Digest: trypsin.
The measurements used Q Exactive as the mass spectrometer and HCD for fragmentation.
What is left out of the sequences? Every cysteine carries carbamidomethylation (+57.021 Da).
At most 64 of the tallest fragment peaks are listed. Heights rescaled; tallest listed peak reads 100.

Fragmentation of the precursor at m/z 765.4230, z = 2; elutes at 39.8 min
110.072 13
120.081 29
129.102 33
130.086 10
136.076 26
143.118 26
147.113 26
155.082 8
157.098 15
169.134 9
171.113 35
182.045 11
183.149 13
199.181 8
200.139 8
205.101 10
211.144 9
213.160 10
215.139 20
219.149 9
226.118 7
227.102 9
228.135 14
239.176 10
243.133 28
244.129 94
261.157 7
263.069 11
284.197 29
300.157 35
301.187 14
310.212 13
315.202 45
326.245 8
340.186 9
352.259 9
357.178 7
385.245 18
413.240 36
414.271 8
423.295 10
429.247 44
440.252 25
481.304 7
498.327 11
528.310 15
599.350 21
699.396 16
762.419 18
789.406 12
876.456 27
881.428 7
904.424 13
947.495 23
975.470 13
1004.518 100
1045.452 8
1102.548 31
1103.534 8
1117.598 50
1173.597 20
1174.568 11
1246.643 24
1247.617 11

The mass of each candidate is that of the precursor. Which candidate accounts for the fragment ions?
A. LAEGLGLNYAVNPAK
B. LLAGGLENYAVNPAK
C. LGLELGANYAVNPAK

LGLELGANYAVNPAK, option C. Matching the b and y ions to the spectrum gives 7 for A, 7 for B and 14 for C.

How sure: 0.99
Assigned peaks: 1004.518 -> y10; 1117.598 -> y11; 315.202 -> y3; 429.247 -> y4; 413.240 -> b4; 171.113 -> b2; 300.157 -> GLE internal; 129.102 -> y1-H2O; 284.197 -> b3; 243.133 -> LE internal; 876.456 -> y8; 143.118 -> a2; 147.113 -> y1; 136.076 -> imm Y; 1246.643 -> y12; 947.495 -> y9; 599.350 -> y6; 215.139 -> LE-CO internal; 385.245 -> a4; 762.419 -> y7; 528.310 -> y5; 130.086 -> y1-NH3; 200.139 -> y2-H2O